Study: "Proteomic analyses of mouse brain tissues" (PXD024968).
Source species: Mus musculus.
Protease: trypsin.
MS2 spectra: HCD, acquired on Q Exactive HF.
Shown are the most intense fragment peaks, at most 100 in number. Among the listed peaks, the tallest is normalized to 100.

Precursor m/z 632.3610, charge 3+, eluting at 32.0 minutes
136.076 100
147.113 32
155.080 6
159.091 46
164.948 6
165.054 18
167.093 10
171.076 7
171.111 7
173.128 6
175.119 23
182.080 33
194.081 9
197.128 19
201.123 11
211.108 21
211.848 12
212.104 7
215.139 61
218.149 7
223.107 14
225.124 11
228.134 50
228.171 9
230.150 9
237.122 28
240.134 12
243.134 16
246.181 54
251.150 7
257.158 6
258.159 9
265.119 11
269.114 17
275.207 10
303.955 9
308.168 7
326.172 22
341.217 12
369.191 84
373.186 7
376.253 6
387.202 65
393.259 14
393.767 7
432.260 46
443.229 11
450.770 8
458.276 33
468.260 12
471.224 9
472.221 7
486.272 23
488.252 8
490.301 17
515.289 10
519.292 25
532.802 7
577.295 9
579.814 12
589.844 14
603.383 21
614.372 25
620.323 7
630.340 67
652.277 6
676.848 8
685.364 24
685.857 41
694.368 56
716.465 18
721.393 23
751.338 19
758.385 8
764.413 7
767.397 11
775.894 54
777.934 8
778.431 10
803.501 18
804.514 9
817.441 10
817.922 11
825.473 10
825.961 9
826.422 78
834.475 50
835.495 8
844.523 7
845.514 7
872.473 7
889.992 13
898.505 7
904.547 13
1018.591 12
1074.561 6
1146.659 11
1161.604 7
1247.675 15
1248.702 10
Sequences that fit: {"VQLLH[Carbamidomethyl]TQNTSLINTKK": "75%"}
Assigned peaks:
147.11,y1
211.11,b2-NH3
228.13,b2
275.21,y2
341.22,b3
376.25,y3
490.30,y4
603.38,y5
716.47,y6
721.39,y12++
777.93,y13++
778.43,y13++ iso1
803.50,y7
825.47,y14-H2O++
825.96,y14-NH3++
834.48,y14++
889.99,y15-NH3++
898.51,y15++
904.55,y8
1018.59,y9
1074.56,b9-H2O
1146.66,y10
1161.60,b10-H2O